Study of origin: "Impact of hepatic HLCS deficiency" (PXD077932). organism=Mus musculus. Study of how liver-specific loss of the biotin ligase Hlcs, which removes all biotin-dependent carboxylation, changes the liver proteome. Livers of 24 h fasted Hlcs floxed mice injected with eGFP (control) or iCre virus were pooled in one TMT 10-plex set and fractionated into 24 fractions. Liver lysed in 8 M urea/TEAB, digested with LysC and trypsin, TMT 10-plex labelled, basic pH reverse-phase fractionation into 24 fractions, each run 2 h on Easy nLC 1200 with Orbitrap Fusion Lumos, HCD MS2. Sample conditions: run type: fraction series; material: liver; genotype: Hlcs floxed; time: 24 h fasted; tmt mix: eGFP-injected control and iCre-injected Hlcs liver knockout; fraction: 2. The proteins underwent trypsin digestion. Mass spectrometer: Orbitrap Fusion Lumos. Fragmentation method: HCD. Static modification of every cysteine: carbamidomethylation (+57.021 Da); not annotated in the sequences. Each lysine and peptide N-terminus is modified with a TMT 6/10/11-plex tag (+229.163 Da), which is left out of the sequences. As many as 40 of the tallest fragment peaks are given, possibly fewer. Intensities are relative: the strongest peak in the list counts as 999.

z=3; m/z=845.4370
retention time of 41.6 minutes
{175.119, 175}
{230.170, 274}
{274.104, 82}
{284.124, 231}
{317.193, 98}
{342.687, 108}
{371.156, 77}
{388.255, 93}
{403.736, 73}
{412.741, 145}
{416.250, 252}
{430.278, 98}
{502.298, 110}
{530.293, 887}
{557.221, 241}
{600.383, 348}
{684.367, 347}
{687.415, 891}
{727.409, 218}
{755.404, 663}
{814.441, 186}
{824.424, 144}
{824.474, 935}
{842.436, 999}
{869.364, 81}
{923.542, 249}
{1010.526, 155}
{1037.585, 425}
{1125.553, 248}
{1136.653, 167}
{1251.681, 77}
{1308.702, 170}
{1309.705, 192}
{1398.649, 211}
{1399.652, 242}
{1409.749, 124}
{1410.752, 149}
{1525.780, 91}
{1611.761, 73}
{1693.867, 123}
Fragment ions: {"y1": 175.12, "cleaved tag": 230.17, "internal DTG": 274.10, "internal PAD": 284.12, "y3": 317.19, "internal SPAD": 371.16, "a1": 388.26, "y8-H2O^2+": 403.74, "y8^2+": 412.74, "b1": 416.25, "y4": 430.28, "a2": 502.30, "b2": 530.29, "internal PADTGD": 557.22, "y6": 600.38, "b4": 684.37, "y7": 687.42, "a5": 727.41, "b5": 755.40, "a6": 814.44, "b6-H2O": 824.42, "y8": 824.47, "b6": 842.44, "y9": 923.54, "b8": 1010.53, "y10": 1037.59, "b9": 1125.55, "y11": 1136.65, "y12": 1251.68, "y13": 1308.70, "y13 isotope": 1309.71, "b12": 1398.65, "b12 isotope": 1399.65, "y14": 1409.75, "y14 isotope": 1410.75, "b14": 1611.76}
Putative peptide: WNPGASPADTGDVNVHSGIIAAR
Confidence: 0.99
Modifications: only the fixed ones
Share of listed intensity explained: 96%
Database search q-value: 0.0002
Protein: Glycogen debranching enzyme (Agl, F8VPN4)
Taxon: Mus musculus
Order not shown by the fragments: P3-G4, P7-A8, G18-I19